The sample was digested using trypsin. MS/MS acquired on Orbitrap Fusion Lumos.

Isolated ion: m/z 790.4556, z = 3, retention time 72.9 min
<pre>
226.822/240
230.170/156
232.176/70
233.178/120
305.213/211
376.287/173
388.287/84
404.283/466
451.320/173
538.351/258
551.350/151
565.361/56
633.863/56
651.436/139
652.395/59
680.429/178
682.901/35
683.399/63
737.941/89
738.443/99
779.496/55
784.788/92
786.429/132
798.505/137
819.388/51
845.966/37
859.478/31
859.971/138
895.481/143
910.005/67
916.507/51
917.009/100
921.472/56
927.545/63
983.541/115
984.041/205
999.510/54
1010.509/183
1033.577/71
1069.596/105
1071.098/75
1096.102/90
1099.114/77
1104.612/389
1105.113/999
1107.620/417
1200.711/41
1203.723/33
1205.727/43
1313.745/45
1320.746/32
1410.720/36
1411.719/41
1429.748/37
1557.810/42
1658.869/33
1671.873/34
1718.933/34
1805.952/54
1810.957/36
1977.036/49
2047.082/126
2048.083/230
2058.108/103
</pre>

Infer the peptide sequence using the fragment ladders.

Neutral precursor mass: 2368.345 Da, from m/z 790.4556 at charge 3+.

y ions read from the C-terminal end; the starting point is water plus a proton (19.018):
y1 451.320: +432.302 = K(+304.21)
y2 538.351: +87.031 = S
y3 651.436: +113.085 = L/I
y4 798.505: +147.069 = F
y5 927.545: +129.040 = E
Step from the last y ion to MH+: 1441.81 = residues not identified by this step

Here is the b series, read from the N-terminus and starting from a proton (1.007):
b1 404.283: +403.276 = V with the terminal +304.21
b2 551.350: +147.067 = F
b3 652.395: +101.045 = T
b 895.481: +243.086 = a mass that would fit D + Q, or E + N, or G + W
b 1010.509: +115.028 = D
b 1718.933: +708.424 = residues not identified by this step
Spacing between the final b ion and MH+ minus water: 632.41 = residues not identified by this step

Between the cleavages of b 1010.509 and y 927.545, by the precursor mass: 432.31 = K(+304.21)

Result: [TMTpro]-VFT[243.086 Da]DK[TMTpro]EFLSK[TMTpro], incomplete where a mass is shown. Each L may be isoleucine.

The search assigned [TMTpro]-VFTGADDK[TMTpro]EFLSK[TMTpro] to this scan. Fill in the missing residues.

- GAD: calculated 243.086, observed 243.086
Whole peptide: calculated 2368.346 Da, measured 2368.345.

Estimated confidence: very strong, 99%
Annotation: tag ion = 305.213; a1 = 376.287; b1 = 404.283; y1 = 451.320; y2 = 538.351; b2 = 551.350; y3 = 651.436; b3 = 652.395; y6^2 = 680.429; y7^2 = 737.941; y7^2 M+1 = 738.443; b9^2 = 786.429; y4 = 798.505; y10^2 = 859.478; b10^2 = 859.971; b6 = 895.481; y11^2 = 910.005; b11^2 = 916.507; b11^2 M+1 = 917.009; y5 = 927.545; y12^2 = 983.541; y12^2 M+1 = 984.041; b7 = 1010.509; b10 = 1718.933